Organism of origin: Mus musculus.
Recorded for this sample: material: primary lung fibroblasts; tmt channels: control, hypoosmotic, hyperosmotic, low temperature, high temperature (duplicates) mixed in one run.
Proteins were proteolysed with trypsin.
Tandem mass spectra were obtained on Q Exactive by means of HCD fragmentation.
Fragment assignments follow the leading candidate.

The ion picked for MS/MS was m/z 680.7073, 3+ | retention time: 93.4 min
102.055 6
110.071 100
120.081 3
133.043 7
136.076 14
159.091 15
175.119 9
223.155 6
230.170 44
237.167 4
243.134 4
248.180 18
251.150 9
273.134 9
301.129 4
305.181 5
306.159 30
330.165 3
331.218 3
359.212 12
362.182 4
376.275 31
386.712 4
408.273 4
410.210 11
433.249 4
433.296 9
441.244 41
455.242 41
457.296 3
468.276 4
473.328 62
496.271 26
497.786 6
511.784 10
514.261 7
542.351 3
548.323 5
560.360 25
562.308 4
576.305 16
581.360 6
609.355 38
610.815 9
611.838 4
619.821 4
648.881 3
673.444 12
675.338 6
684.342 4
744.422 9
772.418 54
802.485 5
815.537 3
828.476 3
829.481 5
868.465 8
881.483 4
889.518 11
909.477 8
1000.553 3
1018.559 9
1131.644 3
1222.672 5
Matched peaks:
ion	m/z
y1	376.275
y2	473.328
y2^2+	237.167
y3	560.360
y4	673.444
y5	802.485
y6	889.518
y7	1018.559
y8	1131.644
b1	359.212
b2	496.271
b3	609.355
b3^2+	305.181
b4	772.418
b4^2+	386.712
b5	909.477
b5^2+	455.242
b6^2+	511.784
b7^2+	576.305
b8^2+	619.821
b9^2+	684.342
y3-H2O	542.351
y7-H2O	1000.553
b8-H2O^2+	610.815
b9-H2O^2+	675.338
a1	331.218
a2	468.276
a3	581.360
a4	744.422
a5	881.483
int(HL-CO)	223.155
int(LE)	243.134
int(HL)	251.150
int(YH-CO)	273.134
int(YH)	301.129
int(LES)	330.165
imm(E)	102.055
imm(H)	110.071
imm(Y)	136.076
intact tag	230.170
ID: (tmt)-EHLYHLESELSPK(tmt) (confidence 99%)
Modifications: a TMT 6/10/11-plex tag on the N-terminus and a TMT 6/10/11-plex tag on K13
Error: -4.5 ppm
Cleavages seen: 12 of 12
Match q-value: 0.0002
Species: Mus musculus
Measured neutral mass: 2039.100 Da